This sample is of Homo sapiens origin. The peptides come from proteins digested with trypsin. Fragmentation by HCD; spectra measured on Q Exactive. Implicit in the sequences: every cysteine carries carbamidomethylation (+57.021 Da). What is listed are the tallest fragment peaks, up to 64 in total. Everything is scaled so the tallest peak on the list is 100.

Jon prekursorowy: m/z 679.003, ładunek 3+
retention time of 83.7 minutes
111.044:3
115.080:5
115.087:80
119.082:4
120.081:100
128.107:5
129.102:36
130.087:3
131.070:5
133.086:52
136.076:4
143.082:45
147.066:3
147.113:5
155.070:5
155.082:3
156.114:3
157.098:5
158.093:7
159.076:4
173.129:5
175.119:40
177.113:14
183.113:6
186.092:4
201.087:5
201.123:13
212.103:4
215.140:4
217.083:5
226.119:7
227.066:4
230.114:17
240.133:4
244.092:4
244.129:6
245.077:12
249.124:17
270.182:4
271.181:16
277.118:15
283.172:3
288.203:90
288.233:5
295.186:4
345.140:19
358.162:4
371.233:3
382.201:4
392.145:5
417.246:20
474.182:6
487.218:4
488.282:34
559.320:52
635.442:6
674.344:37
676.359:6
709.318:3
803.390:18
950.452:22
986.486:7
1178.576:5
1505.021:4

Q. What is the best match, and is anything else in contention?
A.
1) [+43.0058]-VTQDELKEVFEDAAEIR (good, 90%)

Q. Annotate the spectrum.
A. {"a1": 115.09, "imm(F)": 120.08, "b1": 143.08, "y1-NH3": 158.09, "y1": 175.12, "int AE": 201.09, "int TQ-H2O": 212.10, "int DE-CO": 217.08, "b2-H2O": 226.12, "int DE-H2O": 227.07, "int TQ": 230.11, "int QD": 244.09, "b2": 244.13, "int DE": 245.08, "int FE-CO": 249.12, "int FE": 277.12, "y2": 288.20, "int TQD": 345.14, "int DEL": 358.16, "int FED": 392.15, "y3": 417.25, "int TQDE": 474.18, "b4": 487.22, "y4": 488.28, "y5": 559.32, "y6": 674.34, "y7": 803.39, "y8": 950.45, "b8": 986.49, "y10": 1178.58}

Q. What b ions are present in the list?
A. b1, b2, b4 and b8.